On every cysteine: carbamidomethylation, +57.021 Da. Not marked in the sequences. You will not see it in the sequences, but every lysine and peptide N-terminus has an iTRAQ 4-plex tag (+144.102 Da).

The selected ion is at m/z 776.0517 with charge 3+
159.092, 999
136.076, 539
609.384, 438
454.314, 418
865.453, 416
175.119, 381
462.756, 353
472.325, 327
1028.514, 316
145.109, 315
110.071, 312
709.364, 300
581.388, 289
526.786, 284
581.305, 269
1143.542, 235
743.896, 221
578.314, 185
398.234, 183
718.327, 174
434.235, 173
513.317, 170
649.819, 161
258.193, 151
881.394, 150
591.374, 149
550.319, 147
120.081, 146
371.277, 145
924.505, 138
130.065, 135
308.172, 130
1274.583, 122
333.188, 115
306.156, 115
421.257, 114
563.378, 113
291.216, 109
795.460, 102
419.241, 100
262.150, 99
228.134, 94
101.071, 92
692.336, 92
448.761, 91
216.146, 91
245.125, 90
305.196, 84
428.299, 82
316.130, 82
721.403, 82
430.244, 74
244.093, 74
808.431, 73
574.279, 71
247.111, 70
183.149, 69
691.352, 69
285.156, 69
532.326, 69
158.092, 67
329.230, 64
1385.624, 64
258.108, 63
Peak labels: 101.071 immonium Q | 110.071 immonium H | 120.081 immonium F | 136.076 immonium Y | 145.109 whole tag | 158.092 y1-NH3 | 159.092 immonium W | 175.119 y1 | 228.134 int VQ | 245.125 y2-NH3 | 258.108 int EQ | 258.193 b1 | 262.150 y2 | 285.156 int GVQ | 305.196 b4++ | 316.130 int WE | 333.188 y3 | 371.277 b2 | 398.234 b5++ | 434.235 y4 | 454.314 b3-H2O | 462.756 b6++ | 472.325 b3 | 526.786 b7++ | 581.305 y5 | 581.388 a4 | 591.374 b4-H2O | 609.384 b4 | 649.819 b9++ | 691.352 y6-H2O | 692.336 y6-NH3 | 709.364 y6 | 795.460 b5 | 808.431 y7 | 865.453 y8 | 924.505 b6 | 1028.514 y9 | 1143.542 y10 | 1274.583 y11 | 1385.624 y12-NH3
Likeliest peptide: LLTHWEQMDYGVQFTASR, probability 99%
Molecular formula: C102[13C]3H156N27[15N]O30S | Monoisotopic mass: 2325.1334 Da | Precursor error: -0.0 ppm | Backbone bonds with an ion: 17 of 17 | Species: Mus musculus

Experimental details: This one is from Mus musculus. Conditions of this sample: material: sperm; itraq mix: Cmtm4 knockout and wild type. Proteolysis: trypsin. Instrument: Q Exactive.